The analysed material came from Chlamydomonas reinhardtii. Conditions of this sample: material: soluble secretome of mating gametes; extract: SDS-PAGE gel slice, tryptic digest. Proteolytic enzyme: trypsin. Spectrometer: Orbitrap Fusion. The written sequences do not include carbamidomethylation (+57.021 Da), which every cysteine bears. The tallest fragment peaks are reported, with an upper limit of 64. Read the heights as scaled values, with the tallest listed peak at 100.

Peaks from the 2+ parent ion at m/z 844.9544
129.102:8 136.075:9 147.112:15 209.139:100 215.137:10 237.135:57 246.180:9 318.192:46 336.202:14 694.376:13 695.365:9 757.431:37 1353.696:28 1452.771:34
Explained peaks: 147.112 -> y(1), 246.180 -> y(2), 694.376 -> y(6), 1353.696 -> y(12), 1452.771 -> y(13), 237.135 -> b(2), 336.202 -> b(3), 129.102 -> y(1)-H2O, 318.192 -> b(3)-H2O, 209.139 -> a(2), 136.075 -> imm(Y)
Peptide: HVVFGQVVEGYEVVK (90%)
Modified residues: none
Elemental formula: C79H121N19O22
Precursor error: +0.5 ppm
Intensity explained: 86%
Backbone bonds with an ion: 5 of 14
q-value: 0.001
Neutral mass: 1687.894 Da
Residues whose order the peaks leave open: H1-V2, F4-E9, G10-V13